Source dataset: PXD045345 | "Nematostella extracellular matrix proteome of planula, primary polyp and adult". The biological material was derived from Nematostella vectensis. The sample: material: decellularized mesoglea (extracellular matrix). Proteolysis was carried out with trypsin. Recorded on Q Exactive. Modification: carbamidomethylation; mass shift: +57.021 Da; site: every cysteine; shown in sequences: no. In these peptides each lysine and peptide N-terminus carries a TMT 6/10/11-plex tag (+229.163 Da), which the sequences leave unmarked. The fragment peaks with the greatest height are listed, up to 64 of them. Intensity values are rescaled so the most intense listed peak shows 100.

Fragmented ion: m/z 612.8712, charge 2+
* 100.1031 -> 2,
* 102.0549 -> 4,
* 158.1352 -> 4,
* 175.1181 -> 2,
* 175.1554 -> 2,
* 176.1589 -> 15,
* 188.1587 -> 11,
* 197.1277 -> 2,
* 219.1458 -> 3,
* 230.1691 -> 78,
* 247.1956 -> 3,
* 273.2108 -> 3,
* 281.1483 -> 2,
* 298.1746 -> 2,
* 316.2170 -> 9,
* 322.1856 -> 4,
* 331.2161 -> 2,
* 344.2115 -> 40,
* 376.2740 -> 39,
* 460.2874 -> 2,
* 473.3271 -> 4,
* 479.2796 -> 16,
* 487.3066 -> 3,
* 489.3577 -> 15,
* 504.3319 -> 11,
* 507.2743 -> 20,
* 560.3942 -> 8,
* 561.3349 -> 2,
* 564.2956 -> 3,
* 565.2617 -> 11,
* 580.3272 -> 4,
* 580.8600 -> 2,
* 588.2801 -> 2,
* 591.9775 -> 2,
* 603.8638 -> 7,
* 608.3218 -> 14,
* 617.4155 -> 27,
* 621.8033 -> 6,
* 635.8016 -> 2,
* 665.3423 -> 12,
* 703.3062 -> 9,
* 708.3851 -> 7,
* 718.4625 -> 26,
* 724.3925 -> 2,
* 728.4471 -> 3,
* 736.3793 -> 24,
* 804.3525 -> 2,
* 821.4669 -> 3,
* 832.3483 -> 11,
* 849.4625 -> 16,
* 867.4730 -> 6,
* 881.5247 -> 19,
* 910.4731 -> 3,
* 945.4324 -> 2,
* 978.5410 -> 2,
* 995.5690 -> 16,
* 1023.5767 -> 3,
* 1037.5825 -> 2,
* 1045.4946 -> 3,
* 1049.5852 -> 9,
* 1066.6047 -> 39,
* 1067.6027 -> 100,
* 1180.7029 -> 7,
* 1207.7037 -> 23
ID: NYTGALK
Estimated probability: 0.99
Mods: only the fixed ones | Elemental formula: C50[13C]8H95N11[15N]2O15 | Monoisotopic mass: 1223.7280 Da | Explained intensity: 52% | Source protein: Uncharacterized protein (NEMVEDRAFT_v1g243450, A7S7W7) | Organism: Nematostella vectensis | Order not fixed by the main ion series: none
Ions assigned: [(376.2740, "y1"), (489.3577, "y2"), (560.3942, "y3"), (617.4155, "y4"), (718.4625, "y5"), (881.5247, "y6"), (344.2115, "b1"), (507.2743, "b2"), (608.3218, "b3"), (665.3423, "b4"), (736.3793, "b5"), (849.4625, "b6"), (316.2170, "a1"), (479.2796, "a2"), (580.3272, "a3"), (708.3851, "a5"), (821.4669, "a6"), (603.8638, "precursor-H2O^2+"), (230.1691, "tag ion")]